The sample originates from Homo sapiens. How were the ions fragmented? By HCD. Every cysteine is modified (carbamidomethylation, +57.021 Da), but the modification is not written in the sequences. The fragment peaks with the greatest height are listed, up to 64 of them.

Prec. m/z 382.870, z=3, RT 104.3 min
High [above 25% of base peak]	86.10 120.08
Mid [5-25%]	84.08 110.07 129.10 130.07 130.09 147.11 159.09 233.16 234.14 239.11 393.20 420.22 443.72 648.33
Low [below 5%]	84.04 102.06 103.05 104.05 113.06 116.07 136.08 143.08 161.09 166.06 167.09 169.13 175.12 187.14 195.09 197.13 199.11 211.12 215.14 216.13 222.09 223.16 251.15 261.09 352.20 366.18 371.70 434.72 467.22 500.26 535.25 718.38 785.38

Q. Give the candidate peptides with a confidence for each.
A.
#1 FITHLDWSK (confidence 99%)

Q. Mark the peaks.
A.
mz,ion
84.08,K-NH3 immonium
86.10,L/I immonium
110.07,H immonium
120.08,F immonium
129.10,y1-H2O+
130.09,y1-NH3+
147.11,y1+
159.09,W immonium
187.14,internal IT-CO
197.13,internal IT-H2O
211.12,internal TH-CO
215.14,internal IT
216.13,y2-H2O+
223.16,internal HL-CO
233.16,a2+
234.14,y2+
239.11,internal TH
251.15,internal HL
352.20,internal ITH
366.18,internal HLD
393.20,y6++
420.22,y3+
434.72,y7-H2O++
443.72,y7++
467.22,internal THLD
500.26,y8++
535.25,y4+
648.33,y5+

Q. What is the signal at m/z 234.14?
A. Peak at m/z 234.14, assigned y2+: the last 2 residues (SK), charge 1+.

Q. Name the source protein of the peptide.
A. Echinoderm microtubule-associated protein-like 3 (EML3, Q32P44), residues 728 to 736.